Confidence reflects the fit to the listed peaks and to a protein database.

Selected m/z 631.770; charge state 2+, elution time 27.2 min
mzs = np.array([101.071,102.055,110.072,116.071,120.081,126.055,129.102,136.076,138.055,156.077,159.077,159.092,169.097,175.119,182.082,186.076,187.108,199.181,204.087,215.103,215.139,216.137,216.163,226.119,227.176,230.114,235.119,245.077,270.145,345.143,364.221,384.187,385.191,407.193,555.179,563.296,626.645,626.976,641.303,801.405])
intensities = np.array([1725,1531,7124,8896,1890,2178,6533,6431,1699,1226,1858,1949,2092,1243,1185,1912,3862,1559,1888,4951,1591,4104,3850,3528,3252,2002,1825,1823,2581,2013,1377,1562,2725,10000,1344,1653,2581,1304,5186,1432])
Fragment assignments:
- 182.082: y1
- 407.193: y3
- 641.303: y5
- 215.103: b2
- 187.108: a2
- 101.071: imm Q
- 102.055: imm E
- 110.072: imm H
- 136.076: imm Y
Call: VDEYDPHPQY, probability 0.90
PTMs: none
Matched intensity: 36%
Backbone bonds with an ion: 4 of 9
Measured neutral mass: 1261.525 Da
Order not shown by the fragments: V1-D2, E3-D5, P6-H7, P8-Q9

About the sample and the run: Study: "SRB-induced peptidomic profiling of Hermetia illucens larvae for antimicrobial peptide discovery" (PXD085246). Species: Hermetia illucens. Sample conditions: material: whole larvae; time: fifth-instar larvae, 24 h after challenge; treatment: untreated control; extract: 8 M urea lysate, ultrafiltration filtrate (peptides). Measurement was carried out with no protease digestion. The instrument was Q Exactive HF-X, and the fragmentation method was HCD.